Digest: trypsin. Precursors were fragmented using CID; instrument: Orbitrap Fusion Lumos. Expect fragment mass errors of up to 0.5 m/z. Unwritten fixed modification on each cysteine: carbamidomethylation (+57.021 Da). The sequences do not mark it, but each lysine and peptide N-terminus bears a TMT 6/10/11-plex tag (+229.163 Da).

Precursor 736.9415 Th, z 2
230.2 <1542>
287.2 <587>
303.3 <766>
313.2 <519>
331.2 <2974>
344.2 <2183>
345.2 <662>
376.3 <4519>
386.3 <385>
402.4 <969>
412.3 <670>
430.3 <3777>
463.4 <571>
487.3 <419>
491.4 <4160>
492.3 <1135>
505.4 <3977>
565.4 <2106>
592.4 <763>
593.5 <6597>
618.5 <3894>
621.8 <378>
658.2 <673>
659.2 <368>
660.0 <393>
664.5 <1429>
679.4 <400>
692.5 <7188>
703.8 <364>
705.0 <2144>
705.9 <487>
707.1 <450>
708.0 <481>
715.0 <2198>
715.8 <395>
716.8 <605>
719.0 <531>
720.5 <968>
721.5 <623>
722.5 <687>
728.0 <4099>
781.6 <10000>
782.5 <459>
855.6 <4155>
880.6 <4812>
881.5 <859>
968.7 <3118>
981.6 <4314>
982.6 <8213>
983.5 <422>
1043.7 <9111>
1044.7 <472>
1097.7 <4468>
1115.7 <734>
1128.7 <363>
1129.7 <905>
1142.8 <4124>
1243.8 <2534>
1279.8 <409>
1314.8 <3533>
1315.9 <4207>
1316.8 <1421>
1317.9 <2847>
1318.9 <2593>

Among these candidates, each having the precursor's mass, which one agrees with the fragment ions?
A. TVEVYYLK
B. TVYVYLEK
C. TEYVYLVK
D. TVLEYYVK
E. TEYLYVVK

B fits best. Matching b and y ions: 7 for A, 14 for B, 5 for C, 6 for D and 4 for E.

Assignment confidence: almost certain, 99%
Interpreted peaks:
mz,ion
376.3,y1
505.4,y2
618.5,y3
781.6,y4
880.6,y5
1043.7,y6
1142.8,y7
331.2,b1
430.3,b2
593.5,b3
692.5,b4
855.6,b5
968.7,b6
1097.7,b7
487.3,y2-H2O
412.3,b2-H2O
303.3,a1
402.4,a2
565.4,a3
664.5,a4
728.0,parent-H2O++
782.5,y4 13C
881.5,y5 13C
1044.7,y6 13C